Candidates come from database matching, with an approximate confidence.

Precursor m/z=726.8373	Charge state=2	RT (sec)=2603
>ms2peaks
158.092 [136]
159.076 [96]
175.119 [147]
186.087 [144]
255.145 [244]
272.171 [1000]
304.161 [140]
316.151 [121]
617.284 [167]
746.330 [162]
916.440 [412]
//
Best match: NAVDHGIESPEER (prob. 99%)
Elemental formula: C59H93N19O24; Theoretical neutral mass: 1451.6641 Da; Mass error: -2.8 ppm; Share of listed intensity explained: 47%; Cleavages seen: 6 of 12; Precursor neutral mass: 1451.660 Da; Order taken from the database: N1-A2, V3-H5, G6-I7, S9-E11
Peak identities: y8 916.440, y5 617.284, y6 746.330, y1 175.119, b2 186.087, y2 304.161, a2 158.092

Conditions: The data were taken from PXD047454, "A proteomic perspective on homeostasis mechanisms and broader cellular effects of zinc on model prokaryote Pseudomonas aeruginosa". The sample was prepared from Pseudomonas aeruginosa PAO1. Sample details: material: cells; medium: M9 minimal medium; time: 16 h (mid-log phase). Proteins were subjected to digestion with trypsin. These spectra were measured on Q Exactive.